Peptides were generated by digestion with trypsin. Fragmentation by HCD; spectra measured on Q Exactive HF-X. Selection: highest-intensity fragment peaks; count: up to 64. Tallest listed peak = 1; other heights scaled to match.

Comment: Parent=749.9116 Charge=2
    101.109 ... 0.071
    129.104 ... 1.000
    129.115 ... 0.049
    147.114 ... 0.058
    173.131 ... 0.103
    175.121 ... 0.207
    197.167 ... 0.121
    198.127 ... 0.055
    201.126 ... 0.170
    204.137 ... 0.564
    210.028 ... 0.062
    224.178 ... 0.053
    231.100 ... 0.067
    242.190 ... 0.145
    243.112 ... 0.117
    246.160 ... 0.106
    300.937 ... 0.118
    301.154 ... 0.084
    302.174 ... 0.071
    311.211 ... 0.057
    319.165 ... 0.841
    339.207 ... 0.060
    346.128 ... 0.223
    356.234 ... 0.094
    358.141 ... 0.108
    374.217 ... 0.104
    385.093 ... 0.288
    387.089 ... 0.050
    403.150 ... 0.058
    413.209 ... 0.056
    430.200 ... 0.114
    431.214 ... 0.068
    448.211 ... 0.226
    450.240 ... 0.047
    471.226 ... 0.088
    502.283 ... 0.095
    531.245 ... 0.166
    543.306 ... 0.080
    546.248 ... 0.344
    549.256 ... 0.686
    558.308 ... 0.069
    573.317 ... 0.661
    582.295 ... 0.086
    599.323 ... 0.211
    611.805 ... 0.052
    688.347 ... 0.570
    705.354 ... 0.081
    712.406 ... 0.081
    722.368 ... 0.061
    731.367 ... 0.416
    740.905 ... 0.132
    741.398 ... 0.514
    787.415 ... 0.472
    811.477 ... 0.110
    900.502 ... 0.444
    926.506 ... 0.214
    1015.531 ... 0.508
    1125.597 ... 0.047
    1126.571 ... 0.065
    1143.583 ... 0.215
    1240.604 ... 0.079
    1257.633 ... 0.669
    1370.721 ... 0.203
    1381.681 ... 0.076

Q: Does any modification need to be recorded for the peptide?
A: No.

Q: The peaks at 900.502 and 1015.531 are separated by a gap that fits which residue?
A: Taking the difference yields 115.029, in agreement with aspartate (D), residue mass 115.027.

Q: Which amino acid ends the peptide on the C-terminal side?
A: Residue: arginine (R).

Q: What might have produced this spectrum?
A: KINQDLVDAQQAR 0.99

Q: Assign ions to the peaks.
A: a1 101.109; R immonium 129.115; y1 175.121; b2-H2O 224.178; b2 242.190; int(NQ) 243.112; y2 246.160; b3-NH3 339.207; b3 356.234; int(NQD) 358.141; y3 374.217; int(INQD) 471.226; y4 502.283; y5 573.317; b5-NH3 582.295; b5 599.323; y6 688.347; b6 712.406; precursor-H2O++ 740.905; precursor-NH3++ 741.398; y7 787.415; b7 811.477; y8 900.502; b8 926.506; y9 1015.531; b10 1125.597; y10-NH3 1126.571; y10 1143.583; y11-NH3 1240.604; y11 1257.633; y12 1370.721